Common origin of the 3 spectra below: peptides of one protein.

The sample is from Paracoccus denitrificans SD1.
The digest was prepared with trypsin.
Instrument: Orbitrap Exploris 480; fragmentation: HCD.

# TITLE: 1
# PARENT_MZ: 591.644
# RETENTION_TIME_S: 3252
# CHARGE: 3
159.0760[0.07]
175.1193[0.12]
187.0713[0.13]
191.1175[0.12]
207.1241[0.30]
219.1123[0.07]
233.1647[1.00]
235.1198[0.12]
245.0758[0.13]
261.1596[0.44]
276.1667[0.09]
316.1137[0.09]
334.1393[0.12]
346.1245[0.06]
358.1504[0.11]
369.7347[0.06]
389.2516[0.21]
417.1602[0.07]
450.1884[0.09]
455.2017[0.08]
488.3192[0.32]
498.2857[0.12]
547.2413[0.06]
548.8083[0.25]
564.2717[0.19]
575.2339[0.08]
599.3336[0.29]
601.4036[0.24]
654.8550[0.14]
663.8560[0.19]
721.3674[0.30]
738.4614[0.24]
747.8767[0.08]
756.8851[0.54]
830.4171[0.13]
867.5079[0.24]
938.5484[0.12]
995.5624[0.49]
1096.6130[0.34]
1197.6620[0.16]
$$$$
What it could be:
* IFADETTGAEHIVLTR (0.99)
Identified fragments:
m/z 233.1647: a2
m/z 756.8851: y14²⁺
m/z 995.5624: y9
m/z 261.1596: b2
m/z 1096.6130: y10
m/z 488.3192: y4
m/z 721.3674: y13²⁺
m/z 599.3336: y11²⁺
m/z 548.8083: y10²⁺
m/z 867.5079: y7
m/z 601.4036: y5
m/z 738.4614: y6
m/z 389.2516: y3
m/z 663.8560: y12²⁺
m/z 1197.6620: y11
m/z 654.8550: y12-H2O²⁺
m/z 830.4171: y15²⁺
m/z 245.0758: internal-DE
m/z 187.0713: internal-AD
m/z 191.1175: internal-FA-CO
m/z 334.1393: internal-FAD
m/z 175.1193: y1
m/z 498.2857: y9²⁺
m/z 938.5484: y8
m/z 276.1667: y2
m/z 316.1137: internal-ADE
m/z 747.8767: y14-H2O²⁺
m/z 219.1123: internal-FA
m/z 159.0760: internal-TG
m/z 417.1602: internal-ADET
m/z 346.1245: internal-DET
m/z 369.7347: y6²⁺

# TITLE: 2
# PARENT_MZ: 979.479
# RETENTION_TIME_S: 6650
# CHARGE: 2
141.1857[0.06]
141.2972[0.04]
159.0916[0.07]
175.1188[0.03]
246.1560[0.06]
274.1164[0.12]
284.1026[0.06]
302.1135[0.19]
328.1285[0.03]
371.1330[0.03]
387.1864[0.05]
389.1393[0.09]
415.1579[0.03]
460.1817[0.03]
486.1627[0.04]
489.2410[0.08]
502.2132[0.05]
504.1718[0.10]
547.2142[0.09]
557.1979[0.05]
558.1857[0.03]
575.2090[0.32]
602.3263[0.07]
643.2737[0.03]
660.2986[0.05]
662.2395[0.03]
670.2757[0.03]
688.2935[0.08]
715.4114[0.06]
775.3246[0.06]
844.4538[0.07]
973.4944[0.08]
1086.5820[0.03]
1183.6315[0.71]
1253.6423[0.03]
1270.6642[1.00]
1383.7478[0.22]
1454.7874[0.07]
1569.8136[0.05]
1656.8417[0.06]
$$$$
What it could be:
* DWSDAISPIEEIINEAR (0.99)
Identified fragments:
m/z 1270.6642: y11
m/z 1183.6315: y10
m/z 575.2090: b5
m/z 1383.7478: y12
m/z 302.1135: b2
m/z 274.1164: a2
m/z 504.1718: b4
m/z 547.2142: a5
m/z 973.4944: y8
m/z 688.2935: b6
m/z 489.2410: y4
m/z 159.0916: Imm-W
m/z 844.4538: y7
m/z 602.3263: y5
m/z 1454.7874: y13
m/z 246.1560: y2
m/z 715.4114: y6
m/z 1656.8417: y15
m/z 775.3246: b7
m/z 284.1026: b2-H2O
m/z 557.1979: b5-H2O
m/z 387.1864: internal-SDAI
m/z 660.2986: a6
m/z 1569.8136: y14
m/z 486.1627: b4-H2O
m/z 1086.5820: y9
m/z 175.1188: y1
m/z 371.1330: b3-H2O
m/z 460.1817: internal-WSDA
m/z 1253.6423: y11-NH3

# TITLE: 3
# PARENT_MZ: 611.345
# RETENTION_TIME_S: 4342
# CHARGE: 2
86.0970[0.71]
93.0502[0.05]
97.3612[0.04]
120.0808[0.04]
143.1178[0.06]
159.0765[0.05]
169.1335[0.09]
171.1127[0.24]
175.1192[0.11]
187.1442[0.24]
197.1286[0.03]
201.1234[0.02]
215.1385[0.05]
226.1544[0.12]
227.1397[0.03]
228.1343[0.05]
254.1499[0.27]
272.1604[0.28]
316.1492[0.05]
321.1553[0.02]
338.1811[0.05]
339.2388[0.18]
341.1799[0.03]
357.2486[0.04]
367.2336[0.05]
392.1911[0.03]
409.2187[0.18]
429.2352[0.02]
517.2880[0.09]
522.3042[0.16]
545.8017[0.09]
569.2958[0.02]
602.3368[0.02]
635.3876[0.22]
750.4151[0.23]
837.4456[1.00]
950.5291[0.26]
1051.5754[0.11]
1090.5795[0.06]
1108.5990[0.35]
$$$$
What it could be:
* IGTISDLIAYR (0.99)
Identified fragments:
m/z 837.4456: y7
m/z 86.0970: Imm-L/I
m/z 1108.5990: y10
m/z 272.1604: b3
m/z 254.1499: b3-H2O
m/z 950.5291: y8
m/z 187.1442: internal-TI-CO
m/z 171.1127: b2
m/z 750.4151: y6
m/z 635.3876: y5
m/z 409.2187: y3
m/z 522.3042: y4
m/z 175.1192: y1
m/z 1051.5754: y9
m/z 545.8017: y10-H2O²⁺
m/z 517.2880: y9-H2O²⁺
m/z 143.1178: a2
m/z 1090.5795: y10-H2O
m/z 215.1385: internal-TI
m/z 367.2336: b4-H2O
m/z 338.1811: y2
m/z 159.0765: internal-GT
m/z 316.1492: internal-ISD
m/z 197.1286: internal-TI-H2O
m/z 392.1911: y3-NH3
m/z 569.2958: b6-H2O
m/z 321.1553: y2-NH3
m/z 602.3368: parent-H2O²⁺
m/z 429.2352: internal-ISDL
m/z 201.1234: internal-IS

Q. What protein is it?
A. 3,4-dihydroxy-2-butanone 4-phosphate synthase (ribB, A1B2B1).

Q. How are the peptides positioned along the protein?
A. DWSDAISPIEEIINEAR (12-28), IGTISDLIAYR (203-213), IFADETTGAEHIVLTR (240-255).

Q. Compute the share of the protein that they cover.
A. Coverage: 44 of 372 residues, 12%.